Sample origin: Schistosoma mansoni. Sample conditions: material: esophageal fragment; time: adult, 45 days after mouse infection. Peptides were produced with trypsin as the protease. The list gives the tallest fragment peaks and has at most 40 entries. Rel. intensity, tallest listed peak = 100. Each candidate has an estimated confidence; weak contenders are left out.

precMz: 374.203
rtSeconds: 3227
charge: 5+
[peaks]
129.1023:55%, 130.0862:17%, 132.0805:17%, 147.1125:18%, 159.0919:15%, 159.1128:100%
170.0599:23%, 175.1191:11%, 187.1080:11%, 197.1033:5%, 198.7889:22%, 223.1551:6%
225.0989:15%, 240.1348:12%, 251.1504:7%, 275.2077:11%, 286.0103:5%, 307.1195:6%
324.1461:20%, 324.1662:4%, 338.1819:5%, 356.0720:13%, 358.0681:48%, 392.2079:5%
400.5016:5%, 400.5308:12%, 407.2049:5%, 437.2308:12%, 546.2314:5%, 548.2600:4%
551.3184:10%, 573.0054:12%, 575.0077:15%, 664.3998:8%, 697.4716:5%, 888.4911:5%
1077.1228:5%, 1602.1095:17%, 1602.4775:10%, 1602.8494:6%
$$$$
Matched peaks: 147.1125 y1, 275.2077 y2, 551.3184 y4, 664.3998 y5, 888.4911 y7, 187.1080 b2, 129.1023 y1-18, 130.0862 y1-17, 159.1128 a2, 324.1662 internal-VSH, 338.1819 internal-SHL, 437.2308 internal-WHL, 159.0919 imm W
Candidates, best first: {"SVWHLQEVSHLFEKK": "90%"}
Molecular formula: C87H131N23O23
Monoisotopic mass: 1865.9788 Da
Bonds covered: 6 of 14
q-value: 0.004
Protein: Annexin (A0A3Q0KHN3)
Location: 235-249
Observed mass: 1865.979 Da
Residues whose order the peaks leave open: S1-V2, W3-V8, S9-H10, F12-E13